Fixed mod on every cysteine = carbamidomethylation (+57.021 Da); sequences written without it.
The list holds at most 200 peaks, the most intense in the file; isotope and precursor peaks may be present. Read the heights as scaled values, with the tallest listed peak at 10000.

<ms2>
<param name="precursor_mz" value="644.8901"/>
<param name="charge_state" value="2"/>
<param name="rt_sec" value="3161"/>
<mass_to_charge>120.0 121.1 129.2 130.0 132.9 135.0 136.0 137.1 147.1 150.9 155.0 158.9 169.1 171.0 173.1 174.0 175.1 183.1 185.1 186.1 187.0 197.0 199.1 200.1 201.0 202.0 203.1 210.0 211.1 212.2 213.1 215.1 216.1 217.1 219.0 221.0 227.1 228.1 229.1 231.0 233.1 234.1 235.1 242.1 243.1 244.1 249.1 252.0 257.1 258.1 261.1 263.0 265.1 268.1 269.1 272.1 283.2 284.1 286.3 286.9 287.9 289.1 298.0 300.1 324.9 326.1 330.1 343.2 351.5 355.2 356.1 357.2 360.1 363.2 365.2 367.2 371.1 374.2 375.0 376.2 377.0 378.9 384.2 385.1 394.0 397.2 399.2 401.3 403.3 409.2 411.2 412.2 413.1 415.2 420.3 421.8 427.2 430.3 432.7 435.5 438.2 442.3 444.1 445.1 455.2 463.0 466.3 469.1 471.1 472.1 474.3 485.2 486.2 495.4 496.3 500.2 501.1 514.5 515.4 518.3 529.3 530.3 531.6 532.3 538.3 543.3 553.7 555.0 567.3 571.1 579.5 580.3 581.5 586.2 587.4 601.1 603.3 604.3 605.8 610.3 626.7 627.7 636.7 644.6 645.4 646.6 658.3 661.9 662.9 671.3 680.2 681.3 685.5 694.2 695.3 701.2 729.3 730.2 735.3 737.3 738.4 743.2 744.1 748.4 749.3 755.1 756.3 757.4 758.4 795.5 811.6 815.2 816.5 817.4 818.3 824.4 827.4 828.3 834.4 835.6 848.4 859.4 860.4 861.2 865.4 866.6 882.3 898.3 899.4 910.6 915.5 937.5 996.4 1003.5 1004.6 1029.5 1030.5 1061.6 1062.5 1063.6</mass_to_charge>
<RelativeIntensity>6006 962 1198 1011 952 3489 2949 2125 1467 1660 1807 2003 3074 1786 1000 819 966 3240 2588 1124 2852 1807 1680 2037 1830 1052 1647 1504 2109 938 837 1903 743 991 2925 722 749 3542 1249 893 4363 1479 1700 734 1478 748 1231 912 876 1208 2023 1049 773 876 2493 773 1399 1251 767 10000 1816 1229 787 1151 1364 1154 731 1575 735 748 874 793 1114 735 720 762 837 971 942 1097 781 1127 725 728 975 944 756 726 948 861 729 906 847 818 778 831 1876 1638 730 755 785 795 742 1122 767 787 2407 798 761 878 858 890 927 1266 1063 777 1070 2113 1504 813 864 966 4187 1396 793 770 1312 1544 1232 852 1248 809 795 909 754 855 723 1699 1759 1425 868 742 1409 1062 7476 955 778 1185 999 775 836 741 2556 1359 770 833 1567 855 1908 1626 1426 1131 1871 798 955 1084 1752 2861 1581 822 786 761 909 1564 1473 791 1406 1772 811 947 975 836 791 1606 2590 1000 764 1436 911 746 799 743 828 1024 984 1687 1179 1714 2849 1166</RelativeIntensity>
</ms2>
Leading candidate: LNPVQLELLNK[+8.0142]
Probability correct: 0.70
Also possible: none of these [0.30]
Peaks accounted for: 155.0 (y1) | 200.1 (a2) | 210.0 (b2-H2O) | 211.1 (b2-NH3) | 228.1 (b2) | 269.1 (y2) | 365.2 (y3-NH3) | 495.4 (y4) | 531.6 (y9^2+) | 737.3 (y6) | 865.4 (y7) | 866.6 (y7 13C) | 1061.6 (y9)

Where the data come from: Organism(s): Saccharomyces cerevisiae. The study asks whether the conserved aspartic protease Ddi1 helps repair DNA-protein crosslinks in budding yeast. Chromatin from yeast lacking WSS1 and DDI1, complemented with either wild-type DDI1 or the protease-dead ddi1-D220A and treated with hydroxyurea, was compared by SILAC proteomics. Conditions of this sample: material: chromatin fraction. Enzyme: trypsin. Instrument: Orbitrap Fusion, HCD. Fragment masses are of low resolution, good to about 0.5 m/z.